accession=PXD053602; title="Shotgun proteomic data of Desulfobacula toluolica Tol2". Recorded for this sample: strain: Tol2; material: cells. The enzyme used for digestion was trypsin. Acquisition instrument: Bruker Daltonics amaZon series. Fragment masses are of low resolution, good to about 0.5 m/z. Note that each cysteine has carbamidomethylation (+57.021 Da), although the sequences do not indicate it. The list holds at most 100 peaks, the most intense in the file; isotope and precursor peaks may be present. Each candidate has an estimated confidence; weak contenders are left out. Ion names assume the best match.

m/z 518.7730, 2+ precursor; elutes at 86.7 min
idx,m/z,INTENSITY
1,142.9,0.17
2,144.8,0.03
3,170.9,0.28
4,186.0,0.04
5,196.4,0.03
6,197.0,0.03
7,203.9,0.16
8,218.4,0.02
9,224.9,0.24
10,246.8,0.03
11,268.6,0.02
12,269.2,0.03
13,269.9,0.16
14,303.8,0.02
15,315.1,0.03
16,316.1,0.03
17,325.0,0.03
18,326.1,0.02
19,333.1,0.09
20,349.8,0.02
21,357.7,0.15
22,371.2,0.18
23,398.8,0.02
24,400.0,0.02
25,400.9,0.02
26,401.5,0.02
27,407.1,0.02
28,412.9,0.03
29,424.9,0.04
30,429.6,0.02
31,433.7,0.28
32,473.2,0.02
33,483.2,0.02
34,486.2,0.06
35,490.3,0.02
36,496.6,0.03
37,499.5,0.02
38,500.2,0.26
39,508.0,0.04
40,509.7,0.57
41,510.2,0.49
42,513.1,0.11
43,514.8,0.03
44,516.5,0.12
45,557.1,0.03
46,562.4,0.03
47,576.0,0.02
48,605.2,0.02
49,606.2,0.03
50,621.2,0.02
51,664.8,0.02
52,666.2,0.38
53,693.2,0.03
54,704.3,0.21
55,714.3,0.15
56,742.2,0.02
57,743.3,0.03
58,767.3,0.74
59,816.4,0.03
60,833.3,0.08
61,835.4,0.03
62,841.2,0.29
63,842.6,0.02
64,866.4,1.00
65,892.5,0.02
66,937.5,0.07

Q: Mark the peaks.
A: y2 +GK 203.9, y3 +E 333.1, y5 +FW 666.2, y6 +T 767.3, y7 +V 866.4, y7 2+ 433.7, y8 +A 937.5, b2 +VA 170.9, b3 +V 269.9, b4 +T 371.2, b6 +FW 704.3, b7 +E 833.3, y3-H2O 315.1, b5-H2O 500.2, a2 142.9, a5 490.3, precursor-H2O 2+ 509.7

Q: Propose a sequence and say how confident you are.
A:
#1 VAVTFWEGK [0.99]

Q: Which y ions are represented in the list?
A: y2, y3, y5, y6, y7 and y8.

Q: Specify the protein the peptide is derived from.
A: Pyridoxamine 5?-phosphate oxidase-related protein, FMN-binding (TOL2_C39150, K0NKJ5), residues 65 to 73.

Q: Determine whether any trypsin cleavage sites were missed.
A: None.